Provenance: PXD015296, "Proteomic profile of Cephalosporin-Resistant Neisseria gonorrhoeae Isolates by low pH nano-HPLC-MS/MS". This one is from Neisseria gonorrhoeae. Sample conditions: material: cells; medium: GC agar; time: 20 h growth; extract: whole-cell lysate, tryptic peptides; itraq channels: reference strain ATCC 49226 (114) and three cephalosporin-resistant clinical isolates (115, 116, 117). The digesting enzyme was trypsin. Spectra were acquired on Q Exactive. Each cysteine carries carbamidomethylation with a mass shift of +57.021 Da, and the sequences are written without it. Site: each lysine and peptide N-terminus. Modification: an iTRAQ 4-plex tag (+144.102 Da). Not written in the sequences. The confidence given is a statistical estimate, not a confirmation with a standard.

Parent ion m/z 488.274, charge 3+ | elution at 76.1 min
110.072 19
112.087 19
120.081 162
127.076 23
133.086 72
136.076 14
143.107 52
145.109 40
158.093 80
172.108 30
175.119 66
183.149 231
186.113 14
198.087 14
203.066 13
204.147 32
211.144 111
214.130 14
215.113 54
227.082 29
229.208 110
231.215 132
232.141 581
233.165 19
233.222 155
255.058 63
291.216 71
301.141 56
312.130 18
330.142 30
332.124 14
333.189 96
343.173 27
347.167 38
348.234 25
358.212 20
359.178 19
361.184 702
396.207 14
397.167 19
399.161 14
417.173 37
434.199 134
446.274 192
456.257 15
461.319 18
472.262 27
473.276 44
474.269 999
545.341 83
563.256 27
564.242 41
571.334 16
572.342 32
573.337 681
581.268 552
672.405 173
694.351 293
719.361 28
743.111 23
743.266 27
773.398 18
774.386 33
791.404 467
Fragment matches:
ion	m/z
y1	175.119
y3	347.167
y4	434.199
y5	581.268
y6	694.351
y7	791.404
y7++	396.207
b1	232.141
b2	361.184
b3	474.269
b4	573.337
b5	672.405
y1-NH3	158.093
y2-H2O	214.130
y2-NH3	215.113
y3-NH3	330.142
y4-NH3	417.173
y5-H2O	563.256
y5-NH3	564.242
y7-H2O	773.398
y7-NH3	774.386
b2-H2O	343.173
b3-H2O	456.257
a1	204.147
a2	333.189
a3	446.274
a4	545.341
internal PL-CO	183.149
internal SD	203.066
internal PL	211.144
internal PLF	358.212
immonium R-NH3	112.087
immonium F	120.081
whole tag	145.109
Possible identities:
#1 SEIVVPLFSDGR	confident
Formula: C63[13C]3H107N16[15N]O20
Calculated mass: 1461.7949 Da
Share of listed intensity explained: 84%
Bond coverage: 10 of 11
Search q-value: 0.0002
Neutral mass: 1461.800 Da
Order not fixed by the main ion series: D10-G11